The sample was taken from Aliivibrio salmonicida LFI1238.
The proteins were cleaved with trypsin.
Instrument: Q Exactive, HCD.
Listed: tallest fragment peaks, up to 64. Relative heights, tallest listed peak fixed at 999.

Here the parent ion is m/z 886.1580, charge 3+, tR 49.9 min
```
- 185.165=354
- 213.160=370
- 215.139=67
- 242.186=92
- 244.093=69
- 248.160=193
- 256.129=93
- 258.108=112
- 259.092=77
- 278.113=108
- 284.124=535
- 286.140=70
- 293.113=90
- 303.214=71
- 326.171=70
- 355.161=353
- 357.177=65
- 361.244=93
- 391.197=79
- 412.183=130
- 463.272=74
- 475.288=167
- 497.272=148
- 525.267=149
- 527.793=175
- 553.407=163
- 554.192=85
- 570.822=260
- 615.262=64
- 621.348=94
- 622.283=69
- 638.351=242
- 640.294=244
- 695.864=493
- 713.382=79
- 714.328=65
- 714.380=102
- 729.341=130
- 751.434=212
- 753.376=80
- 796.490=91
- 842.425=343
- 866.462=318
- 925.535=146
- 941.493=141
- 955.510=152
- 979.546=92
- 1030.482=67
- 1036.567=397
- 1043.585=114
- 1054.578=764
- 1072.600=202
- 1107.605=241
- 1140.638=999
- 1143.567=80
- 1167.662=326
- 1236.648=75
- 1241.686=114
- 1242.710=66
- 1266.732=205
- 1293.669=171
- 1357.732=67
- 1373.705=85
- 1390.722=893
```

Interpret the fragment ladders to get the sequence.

The precursor has m/z 886.1580 and charge 3+, which gives a neutral mass of 2655.452 Da.

y ladder from the C-terminus, baseline water + proton = 19.018:
y2 248.160: +229.142 = maybe K + T; order not shown
y3 361.244: +113.084 = L/I
y4 475.288: +114.044 = N
y5 638.351: +163.063 = Y
y6 751.434: +113.083 = L/I
y7 866.462: +115.028 = D
y8 979.546: +113.084 = L/I
y9 1036.567: +57.021 = G
y10 1107.605: +71.038 = A
y11 1236.648: +129.043 = E
y12 1293.669: +57.021 = G
y13 1390.722: +97.053 = P
Remainder from the last y ion to MH+: 1265.74 = a stretch of undetermined residues

b series | from N-terminus | start H+ (1.007):
b2 213.160: +212.153 = maybe L/I + V; order not shown
b ion 553.407: +340.247 = a stretch of undetermined residues
b ion 796.490: +243.083 = maybe D + Q, or E + N, or G + W; order not shown
b ion 925.535: +129.045 = E
b ion 1054.578: +129.043 = E
b ion 1167.662: +113.084 = L/I
b ion 1266.732: +99.070 = V

The steps fix (212.153 Da)(340.247 Da)(243.083 Da)EELVPGEAGLDLYNL(229.142 Da), where a mass stands for residues that they leave open. Read L as L or I.

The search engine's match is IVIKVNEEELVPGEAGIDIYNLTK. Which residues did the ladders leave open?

212.153 Da is IV, whose residues add up to 212.152.
340.247 Da is IKV, whose residues add up to 340.247.
243.083 Da is NE, whose residues add up to 243.086.
229.142 Da is TK, whose residues add up to 229.143.
Peptide mass: 2655.437 Da (calculated).

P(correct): 99%
Annotation:
248.160  y2
361.244  y3
475.288  y4
638.351  y5
751.434  y6
866.462  y7
979.546  y8
1036.567  y9
1107.605  y10
1236.648  y11
1293.669  y12
1390.722  y13
695.864  y13++
213.160  b2
553.407  b5
796.490  b7
925.535  b8
463.272  b8++
1054.578  b9
527.793  b9++
1167.662  b10
1266.732  b11
1373.705  y13-NH3
185.165  a2
215.139  internal-LT
242.186  internal-IK
244.093  internal-NE
258.108  internal-GEA
259.092  internal-EE
278.113  internal-YN
284.124  internal-PGE
286.140  internal-GID
355.161  internal-PGEA
357.177  internal-AGID
391.197  internal-IYN
412.183  internal-PGEAG
525.267  internal-PGEAGI